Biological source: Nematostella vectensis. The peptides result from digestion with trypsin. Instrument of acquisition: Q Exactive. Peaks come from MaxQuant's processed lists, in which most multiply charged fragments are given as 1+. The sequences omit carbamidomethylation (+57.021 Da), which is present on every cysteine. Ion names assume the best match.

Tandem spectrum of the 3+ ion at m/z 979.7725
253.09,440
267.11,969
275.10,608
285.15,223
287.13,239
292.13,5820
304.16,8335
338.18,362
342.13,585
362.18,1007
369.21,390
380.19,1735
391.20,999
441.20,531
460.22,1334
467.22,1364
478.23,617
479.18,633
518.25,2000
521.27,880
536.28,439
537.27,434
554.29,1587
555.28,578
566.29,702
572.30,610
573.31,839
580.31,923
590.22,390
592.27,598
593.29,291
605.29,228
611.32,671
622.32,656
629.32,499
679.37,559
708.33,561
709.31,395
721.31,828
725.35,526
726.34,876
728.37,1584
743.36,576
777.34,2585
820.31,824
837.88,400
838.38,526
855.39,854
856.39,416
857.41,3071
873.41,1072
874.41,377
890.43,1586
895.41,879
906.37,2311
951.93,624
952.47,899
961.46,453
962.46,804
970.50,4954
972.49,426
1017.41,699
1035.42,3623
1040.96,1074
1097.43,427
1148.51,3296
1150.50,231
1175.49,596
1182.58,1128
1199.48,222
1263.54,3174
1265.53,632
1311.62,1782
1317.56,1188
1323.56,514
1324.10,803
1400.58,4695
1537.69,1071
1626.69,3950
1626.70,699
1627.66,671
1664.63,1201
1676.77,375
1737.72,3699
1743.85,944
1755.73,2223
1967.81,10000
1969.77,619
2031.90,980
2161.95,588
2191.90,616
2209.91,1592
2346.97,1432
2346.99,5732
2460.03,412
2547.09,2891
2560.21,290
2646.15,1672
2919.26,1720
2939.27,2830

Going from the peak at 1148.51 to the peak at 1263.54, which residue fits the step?
The gap comes to 115.03. The residue that fits is aspartate (D), residue mass 115.03.

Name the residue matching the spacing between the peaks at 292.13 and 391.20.
The spacing comes out at 99.07. That corresponds to valine (V), residue mass 99.07.

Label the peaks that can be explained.
253.09 = int HD, 267.11 = int HE, 275.10 = b(2)-NH3, 287.13 = y(2)-NH3, 292.13 = b(2), 304.16 = y(2), 338.18 = int SIH, 342.13 = int PDE, 362.18 = int IHE-H2O, 380.19 = int IHE, 391.20 = b(3), 460.22 = b(4)-H2O, 467.22 = int SIHE, 478.23 = b(4), 518.25 = y(4), 573.31 = b(5)-H2O, 592.27 = int PEHDI, 721.31 = int PEHDIE, 728.37 = b(6), 777.34 = y(7), 837.88 = b(14)²⁺, 838.38 = b(14)²⁺ isotope, 857.41 = b(7), 895.41 = b(15)²⁺, 906.37 = y(8), 951.93 = b(16)²⁺, 970.50 = b(8), 1017.41 = y(9)-H2O, 1035.42 = y(9), 1040.96 = y(18)²⁺, 1148.51 = y(10), 1182.58 = b(10), 1263.54 = y(11), 1265.53 = y(22)-NH3²⁺, 1311.62 = b(11), 1317.56 = b(23)²⁺, 1400.58 = y(12), 1537.69 = b(13), 1626.69 = y(14), 1737.72 = y(15)-H2O, 1755.73 = y(15), 1967.81 = y(17), 2031.90 = b(17), 2191.90 = y(19)-H2O, 2209.91 = y(19), 2346.99 = y(20), 2460.03 = y(21), 2547.09 = y(22), 2646.15 = y(23)

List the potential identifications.
YQVSIHEIPDEPEHDIEEGSDVDER
Assignment confidence: 0.99